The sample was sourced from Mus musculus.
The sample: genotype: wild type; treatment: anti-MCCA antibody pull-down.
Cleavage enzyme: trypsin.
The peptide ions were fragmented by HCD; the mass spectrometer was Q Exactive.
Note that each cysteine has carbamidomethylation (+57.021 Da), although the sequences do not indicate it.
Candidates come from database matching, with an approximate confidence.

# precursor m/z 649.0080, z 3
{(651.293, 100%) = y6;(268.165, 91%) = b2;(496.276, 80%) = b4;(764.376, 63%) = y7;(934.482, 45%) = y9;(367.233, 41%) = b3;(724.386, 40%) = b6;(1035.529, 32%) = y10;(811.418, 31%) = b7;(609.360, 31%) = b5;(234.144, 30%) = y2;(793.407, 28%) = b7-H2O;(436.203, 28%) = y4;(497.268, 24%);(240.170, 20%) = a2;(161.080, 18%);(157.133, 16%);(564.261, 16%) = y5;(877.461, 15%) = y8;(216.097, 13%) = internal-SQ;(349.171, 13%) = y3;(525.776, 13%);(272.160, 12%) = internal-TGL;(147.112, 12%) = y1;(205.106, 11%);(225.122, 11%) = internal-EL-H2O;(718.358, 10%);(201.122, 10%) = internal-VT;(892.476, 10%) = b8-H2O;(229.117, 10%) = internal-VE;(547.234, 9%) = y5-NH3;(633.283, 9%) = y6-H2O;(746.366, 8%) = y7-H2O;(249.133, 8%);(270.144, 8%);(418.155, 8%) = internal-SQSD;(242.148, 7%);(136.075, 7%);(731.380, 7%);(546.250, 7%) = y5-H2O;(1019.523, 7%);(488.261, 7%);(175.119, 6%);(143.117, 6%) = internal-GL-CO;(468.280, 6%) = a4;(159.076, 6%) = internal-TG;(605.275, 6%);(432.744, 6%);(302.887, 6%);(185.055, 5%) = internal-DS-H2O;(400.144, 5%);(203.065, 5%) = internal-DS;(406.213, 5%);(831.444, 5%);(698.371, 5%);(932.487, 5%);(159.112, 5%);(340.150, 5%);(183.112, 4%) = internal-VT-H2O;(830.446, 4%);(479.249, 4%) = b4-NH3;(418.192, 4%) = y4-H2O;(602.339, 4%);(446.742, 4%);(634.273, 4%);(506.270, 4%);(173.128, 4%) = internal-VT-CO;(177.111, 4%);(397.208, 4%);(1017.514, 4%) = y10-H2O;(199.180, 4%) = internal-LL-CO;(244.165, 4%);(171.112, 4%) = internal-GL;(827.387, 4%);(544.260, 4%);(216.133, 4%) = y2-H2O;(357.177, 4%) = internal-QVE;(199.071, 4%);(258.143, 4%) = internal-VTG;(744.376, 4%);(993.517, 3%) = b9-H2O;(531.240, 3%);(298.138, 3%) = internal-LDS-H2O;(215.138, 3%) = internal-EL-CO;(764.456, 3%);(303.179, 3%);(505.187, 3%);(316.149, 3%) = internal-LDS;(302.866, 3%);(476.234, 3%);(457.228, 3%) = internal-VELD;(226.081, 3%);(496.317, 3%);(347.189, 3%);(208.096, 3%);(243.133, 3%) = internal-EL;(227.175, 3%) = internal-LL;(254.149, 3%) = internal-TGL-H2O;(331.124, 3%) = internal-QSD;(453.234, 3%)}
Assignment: (+26.02)-LQVELDSVTGLLSQSDSK, probability 0.90
Calculated mass: 1944.0052 Da
Precursor error: -1.5 ppm
From protein: Myosin-9 (Myh9, Q8VDD5)
Location: 1278-1295
Order not fixed by the main ion series: L1-Q2